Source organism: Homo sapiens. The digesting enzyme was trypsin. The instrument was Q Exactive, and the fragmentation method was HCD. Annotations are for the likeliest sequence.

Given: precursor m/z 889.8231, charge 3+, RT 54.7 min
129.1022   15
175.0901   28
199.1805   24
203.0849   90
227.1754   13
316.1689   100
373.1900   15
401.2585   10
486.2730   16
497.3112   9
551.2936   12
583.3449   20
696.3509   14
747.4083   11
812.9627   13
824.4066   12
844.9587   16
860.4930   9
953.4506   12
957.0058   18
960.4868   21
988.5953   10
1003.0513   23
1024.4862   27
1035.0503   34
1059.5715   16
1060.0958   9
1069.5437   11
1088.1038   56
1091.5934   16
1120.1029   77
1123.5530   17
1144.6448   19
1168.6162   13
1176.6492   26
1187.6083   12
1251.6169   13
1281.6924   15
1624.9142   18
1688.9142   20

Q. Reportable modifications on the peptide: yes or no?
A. Yes, the peptide is modified: oxidation on M23.

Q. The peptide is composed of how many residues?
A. Residue count: 24.

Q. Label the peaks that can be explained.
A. y5 (696.3509) | y6 +Q (824.4066) | y7 +E (953.4506) | y8 +A (1024.4862) | y9 +V (1123.5530) | y10 +Q (1251.6169) | y14 (1688.9142) | y14^2 (844.9587) | y16^2 +SH (957.0058) | y18^2 +GV (1035.0503) | y19^2 +L (1091.5934) | y20^2 +G (1120.1029) | y21^2 +I (1176.6492) | b2 +MA (203.0849) | b3 +L (316.1689) | b5 +IG (486.2730) | b20^2 (1060.0958) | y8-64 (960.4868) | y10-64 (1187.6083) | y14-64 (1624.9142) | y14-64^2 (812.9627) | y18-64^2 (1003.0513) | y20-64^2 (1088.1038) | y21-64^2 (1144.6448) | a2 (175.0901) | int(LI-28) (199.1805) | int(LI) (227.1754)

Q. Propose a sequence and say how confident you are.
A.
  MALIGLGVSHPVLKQVAEQFLNM(+15.99)R: 99%